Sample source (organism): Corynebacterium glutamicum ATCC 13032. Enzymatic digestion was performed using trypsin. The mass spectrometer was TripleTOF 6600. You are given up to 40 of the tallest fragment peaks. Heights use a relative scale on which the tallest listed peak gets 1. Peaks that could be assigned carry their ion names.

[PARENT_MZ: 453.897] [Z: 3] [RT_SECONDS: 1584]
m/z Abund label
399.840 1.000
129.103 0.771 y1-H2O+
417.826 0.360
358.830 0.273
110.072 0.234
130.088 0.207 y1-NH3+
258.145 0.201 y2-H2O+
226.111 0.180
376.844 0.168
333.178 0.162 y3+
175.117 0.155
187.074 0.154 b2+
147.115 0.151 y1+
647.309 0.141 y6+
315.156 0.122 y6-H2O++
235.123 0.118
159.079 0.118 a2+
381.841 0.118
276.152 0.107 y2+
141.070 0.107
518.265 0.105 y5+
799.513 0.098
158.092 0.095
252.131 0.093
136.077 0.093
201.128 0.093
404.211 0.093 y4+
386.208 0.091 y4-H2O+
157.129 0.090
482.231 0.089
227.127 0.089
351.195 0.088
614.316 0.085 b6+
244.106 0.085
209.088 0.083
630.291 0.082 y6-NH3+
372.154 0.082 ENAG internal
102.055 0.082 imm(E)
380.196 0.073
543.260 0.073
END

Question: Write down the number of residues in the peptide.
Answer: 13 residues in total.

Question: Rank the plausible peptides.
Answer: ADIKDAVENAGEK
Confidence in the match: very strong

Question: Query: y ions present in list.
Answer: y1, y2, y3, y4, y5 and y6.

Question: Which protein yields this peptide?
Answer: CsbD-like domain-containing protein (Cgl0229, Q8NTS3), residues 39 to 51.

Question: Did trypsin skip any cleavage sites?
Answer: Total missed: 1 (after K4).

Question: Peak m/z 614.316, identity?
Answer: Identity of m/z 614.316: b6+ - the first 6 residues (ADIKDA), charge 1+.